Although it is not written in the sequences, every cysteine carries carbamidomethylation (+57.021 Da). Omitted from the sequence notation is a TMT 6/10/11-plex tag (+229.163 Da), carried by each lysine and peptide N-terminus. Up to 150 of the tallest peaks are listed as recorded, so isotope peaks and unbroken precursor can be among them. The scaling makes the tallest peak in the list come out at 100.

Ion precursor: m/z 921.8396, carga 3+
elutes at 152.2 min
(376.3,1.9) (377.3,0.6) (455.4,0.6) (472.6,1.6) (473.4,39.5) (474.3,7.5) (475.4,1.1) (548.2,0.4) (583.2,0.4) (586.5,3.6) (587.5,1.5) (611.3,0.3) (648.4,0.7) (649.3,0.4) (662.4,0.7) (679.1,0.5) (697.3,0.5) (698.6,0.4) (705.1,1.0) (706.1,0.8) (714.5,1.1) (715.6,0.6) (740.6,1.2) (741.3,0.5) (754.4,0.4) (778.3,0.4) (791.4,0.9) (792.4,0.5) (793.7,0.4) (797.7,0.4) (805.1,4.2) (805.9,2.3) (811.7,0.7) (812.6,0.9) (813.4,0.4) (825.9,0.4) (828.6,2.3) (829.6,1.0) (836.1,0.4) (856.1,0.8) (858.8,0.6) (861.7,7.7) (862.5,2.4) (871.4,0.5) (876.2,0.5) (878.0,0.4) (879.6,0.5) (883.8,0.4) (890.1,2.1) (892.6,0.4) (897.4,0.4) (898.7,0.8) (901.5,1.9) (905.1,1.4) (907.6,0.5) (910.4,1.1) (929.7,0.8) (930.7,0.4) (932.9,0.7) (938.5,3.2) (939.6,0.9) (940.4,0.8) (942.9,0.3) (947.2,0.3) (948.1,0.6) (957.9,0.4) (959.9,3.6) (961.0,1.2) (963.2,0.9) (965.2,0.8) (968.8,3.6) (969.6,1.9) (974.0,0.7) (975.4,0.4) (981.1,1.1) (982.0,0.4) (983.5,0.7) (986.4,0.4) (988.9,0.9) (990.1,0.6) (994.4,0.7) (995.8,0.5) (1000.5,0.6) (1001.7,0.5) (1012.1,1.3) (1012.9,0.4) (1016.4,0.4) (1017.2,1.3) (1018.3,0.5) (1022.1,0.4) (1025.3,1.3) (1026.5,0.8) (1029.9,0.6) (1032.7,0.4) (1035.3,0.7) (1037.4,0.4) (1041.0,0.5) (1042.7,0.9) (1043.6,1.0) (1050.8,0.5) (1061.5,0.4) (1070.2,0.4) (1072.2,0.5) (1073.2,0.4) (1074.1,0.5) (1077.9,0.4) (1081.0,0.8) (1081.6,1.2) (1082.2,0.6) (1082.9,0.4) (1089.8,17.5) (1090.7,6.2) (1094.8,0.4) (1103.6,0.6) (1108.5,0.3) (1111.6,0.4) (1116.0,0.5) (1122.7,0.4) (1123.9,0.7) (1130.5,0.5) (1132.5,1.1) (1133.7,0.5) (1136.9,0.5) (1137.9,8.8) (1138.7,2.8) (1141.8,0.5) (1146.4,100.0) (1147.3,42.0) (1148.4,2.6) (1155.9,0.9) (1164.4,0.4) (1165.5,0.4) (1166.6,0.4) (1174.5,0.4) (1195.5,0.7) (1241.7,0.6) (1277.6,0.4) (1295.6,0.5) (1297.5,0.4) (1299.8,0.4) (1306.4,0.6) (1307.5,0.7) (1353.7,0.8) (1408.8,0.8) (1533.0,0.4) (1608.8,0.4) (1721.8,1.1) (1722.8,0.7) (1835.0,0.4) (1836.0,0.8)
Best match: TMSIEFPEMLAEIITNQIPK - 90%
PTMs: only the fixed ones
Elemental formula: C119[13C]8H209N25[15N]2O36S2
Precursor mass error: -1.2 ppm
Bonds covered: 6 of 19
From protein: Glucocorticoid receptor (NR3C1, P04150)
Position in protein: 744-763
Organism: Homo sapiens
Neutral mass: 2762.497 Da
Stretches of unproven order: T1-F6, P7-E12, I14-T15, N16-Q17, P19-K20
Assigned peaks:
  473.4 y2
  474.3 y2 13C
  586.5 y3
  587.5 y3 13C
  805.1 b12(2+)
  828.6 y5
  829.6 y5 13C
  861.7 b13(2+)
  938.5 b6
  939.6 b6 13C
  968.8 b15(2+)
  1089.8 b17(2+)
  1137.9 y8-H2O or b18-NH3(2+)
  1146.4 b18(2+)

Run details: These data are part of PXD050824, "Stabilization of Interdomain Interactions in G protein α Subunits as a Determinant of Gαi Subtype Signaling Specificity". The sample was prepared from Homo sapiens. The digest was prepared with trypsin. Which instrument and fragmentation? Orbitrap Fusion and CID. The fragment scans are low resolution (about ±0.5 m/z).